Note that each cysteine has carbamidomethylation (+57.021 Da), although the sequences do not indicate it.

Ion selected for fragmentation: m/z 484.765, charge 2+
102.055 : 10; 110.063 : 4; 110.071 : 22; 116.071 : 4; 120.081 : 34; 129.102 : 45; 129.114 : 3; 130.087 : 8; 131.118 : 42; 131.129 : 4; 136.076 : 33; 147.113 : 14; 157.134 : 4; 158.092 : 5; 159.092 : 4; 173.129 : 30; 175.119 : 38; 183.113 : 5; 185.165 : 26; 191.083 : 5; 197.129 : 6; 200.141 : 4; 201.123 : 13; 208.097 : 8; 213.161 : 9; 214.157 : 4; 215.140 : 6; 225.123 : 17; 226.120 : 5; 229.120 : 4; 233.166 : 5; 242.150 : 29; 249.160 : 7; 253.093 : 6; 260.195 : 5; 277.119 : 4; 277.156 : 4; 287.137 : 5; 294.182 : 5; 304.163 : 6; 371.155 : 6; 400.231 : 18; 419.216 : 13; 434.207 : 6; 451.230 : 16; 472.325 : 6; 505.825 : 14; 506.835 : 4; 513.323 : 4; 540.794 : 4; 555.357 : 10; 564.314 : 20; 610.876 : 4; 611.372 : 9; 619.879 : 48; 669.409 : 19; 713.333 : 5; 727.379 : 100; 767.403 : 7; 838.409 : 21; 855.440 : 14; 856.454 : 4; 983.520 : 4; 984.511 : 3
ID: LQYLFER (confident, 99%)
Modified residues: none; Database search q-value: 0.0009
Peaks accounted for: 102.055 = imm(E); 120.081 = imm(F); 129.114 = imm(R); 136.076 = imm(Y); 158.092 = y1-NH3; 175.119 = y1; 214.157 = a2; 225.123 = b2-NH3; 242.150 = b2; 249.160 = int YL-CO; 277.119 = int FE; 277.156 = int YL; 287.137 = y2-NH3; 304.163 = y2; 419.216 = y6-H2O++; 434.207 = y3-NH3; 451.230 = y3; 564.314 = y4; 727.379 = y5; 838.409 = y6-NH3; 855.440 = y6

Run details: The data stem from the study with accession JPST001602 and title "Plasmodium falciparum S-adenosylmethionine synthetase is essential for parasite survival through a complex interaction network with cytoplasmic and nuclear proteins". The sample: organism: Plasmodium falciparum; strain: NF54; extract: streptavidin pull-down of biotinylated proteins; method: nanoLC-MS/MS Orbitrap Exploris 480 DDA positive mode. The digest was prepared with trypsin. Fragmentation = HCD.